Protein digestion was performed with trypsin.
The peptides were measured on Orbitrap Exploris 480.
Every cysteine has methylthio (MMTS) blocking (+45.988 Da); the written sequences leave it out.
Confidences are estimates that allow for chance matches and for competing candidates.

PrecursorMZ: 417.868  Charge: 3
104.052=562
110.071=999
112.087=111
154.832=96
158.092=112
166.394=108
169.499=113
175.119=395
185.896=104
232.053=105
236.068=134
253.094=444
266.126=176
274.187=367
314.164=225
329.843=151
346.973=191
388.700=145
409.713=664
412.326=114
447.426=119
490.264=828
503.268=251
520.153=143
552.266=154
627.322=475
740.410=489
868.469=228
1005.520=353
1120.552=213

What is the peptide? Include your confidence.
MDHQLHSEVR, 99%

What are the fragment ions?
104.052 (Imm-M), 110.071 (Imm-H), 112.087 (Imm-R-NH3), 158.092 (y1-NH3), 175.119 (y1), 253.094 (internal DH), 266.126 (internal HQ), 274.187 (y2), 314.164 (y5++), 490.264 (y4), 503.268 (y8++), 552.266 (y9-NH3++), 627.322 (y5), 740.410 (y6), 868.469 (y7), 1005.520 (y8), 1120.552 (y9)

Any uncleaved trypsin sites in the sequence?
No site was missed.

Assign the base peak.
For m/z 110.071, the assignment is Imm-H: the immonium ion of histidine.